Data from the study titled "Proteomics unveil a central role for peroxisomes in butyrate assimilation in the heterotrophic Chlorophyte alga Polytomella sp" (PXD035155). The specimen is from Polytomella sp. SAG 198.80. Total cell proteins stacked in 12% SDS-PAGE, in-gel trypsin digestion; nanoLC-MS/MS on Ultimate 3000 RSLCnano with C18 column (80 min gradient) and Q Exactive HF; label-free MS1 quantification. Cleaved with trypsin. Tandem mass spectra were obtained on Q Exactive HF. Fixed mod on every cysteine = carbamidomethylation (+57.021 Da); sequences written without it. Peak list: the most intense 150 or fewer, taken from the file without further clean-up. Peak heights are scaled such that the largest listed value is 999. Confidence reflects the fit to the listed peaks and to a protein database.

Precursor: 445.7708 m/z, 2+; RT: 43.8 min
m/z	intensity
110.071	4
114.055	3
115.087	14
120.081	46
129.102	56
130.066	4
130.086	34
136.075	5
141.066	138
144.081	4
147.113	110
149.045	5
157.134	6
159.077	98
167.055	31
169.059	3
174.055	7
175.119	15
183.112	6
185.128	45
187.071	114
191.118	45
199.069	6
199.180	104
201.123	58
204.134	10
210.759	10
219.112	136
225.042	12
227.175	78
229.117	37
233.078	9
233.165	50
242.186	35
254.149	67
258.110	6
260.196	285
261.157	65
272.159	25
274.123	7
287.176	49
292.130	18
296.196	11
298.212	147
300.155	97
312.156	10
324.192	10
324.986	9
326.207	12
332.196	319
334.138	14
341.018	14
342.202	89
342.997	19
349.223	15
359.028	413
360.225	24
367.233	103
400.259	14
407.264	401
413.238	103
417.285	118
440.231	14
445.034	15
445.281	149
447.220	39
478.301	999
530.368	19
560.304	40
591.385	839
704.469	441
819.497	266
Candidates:
#1 ADLIAFLK (confident)
PTMs: none; Chemical formula: C43H71N9O11; Theoretical neutral mass: 889.5273 Da; Precursor mass error: -0.3 ppm; Matched intensity: 80%; Residues the ladder does not order: none
Peak identities:
imm(F) 120.081
y1-H2O 129.102
y1-NH3 130.086
y1 147.113
IA-CO internal 157.134
a2 159.077
b2-H2O 169.059
IA internal 185.128
b2 187.071
AF-CO internal 191.118
LI-CO internal 199.180
DL-CO internal 201.123
AF internal 219.112
LI internal 227.175
DL internal 229.117
FL-CO internal 233.165
y2-H2O 242.186
y2 260.196
FL internal 261.157
a3 272.159
y5++ 296.196
LIA internal 298.212
b3 300.155
IAF internal 332.196
DLI internal 342.202
y3 407.264
b4 413.238
LIAF internal 445.281
y4 478.301
y5 591.385
y6 704.469
y7 819.497